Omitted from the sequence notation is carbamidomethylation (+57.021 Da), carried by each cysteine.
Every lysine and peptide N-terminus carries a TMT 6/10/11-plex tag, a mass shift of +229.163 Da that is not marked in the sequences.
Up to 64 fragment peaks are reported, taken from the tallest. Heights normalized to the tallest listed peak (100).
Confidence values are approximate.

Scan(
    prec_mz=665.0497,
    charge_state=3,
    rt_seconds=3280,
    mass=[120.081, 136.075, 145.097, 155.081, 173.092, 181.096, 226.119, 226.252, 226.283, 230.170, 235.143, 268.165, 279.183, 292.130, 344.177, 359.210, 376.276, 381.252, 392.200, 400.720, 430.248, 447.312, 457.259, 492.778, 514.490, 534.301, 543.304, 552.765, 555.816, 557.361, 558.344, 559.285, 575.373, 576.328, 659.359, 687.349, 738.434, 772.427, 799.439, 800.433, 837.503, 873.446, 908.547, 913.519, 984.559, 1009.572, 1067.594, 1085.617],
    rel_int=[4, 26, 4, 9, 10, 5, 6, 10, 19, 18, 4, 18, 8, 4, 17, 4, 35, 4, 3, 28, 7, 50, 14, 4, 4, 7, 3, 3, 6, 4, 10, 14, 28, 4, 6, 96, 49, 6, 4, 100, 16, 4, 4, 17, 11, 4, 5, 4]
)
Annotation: 136.075 [Imm-Y], 145.097 [internal AT-CO], 155.081 [internal AT-H2O], 173.092 [internal AT], 230.170 [cleaved tag], 292.130 [internal YQ], 359.210 [b1+], 376.276 [y1+], 430.248 [b2+], 447.312 [y2+], 557.361 [y3-H2O+], 558.344 [y3-NH3+], 559.285 [b3+], 575.373 [y3+], 659.359 [a4+], 687.349 [b4+], 738.434 [y4+], 800.433 [b5+], 837.503 [y5+], 908.547 [y6+], 913.519 [b6+], 984.559 [b7+], 1067.594 [b8-H2O+]
Candidate: EAEQILATAVYQAK (almost certain)
Calculated mass: 1992.1297 Da | Precursor error: -1.2 ppm | Explained intensity: 73% | Bond coverage: 13 of 13 | Protein's organism: Homo sapiens | Measured neutral mass: 1992.127 Da

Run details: Biological source: Homo sapiens. Recorded for this sample: strain: SaOS-2; material: osteosarcoma cells; tmt mix: MST4 overexpression and empty vector control, three replicates each. The protease here was trypsin. These are HCD spectra acquired on Orbitrap Fusion.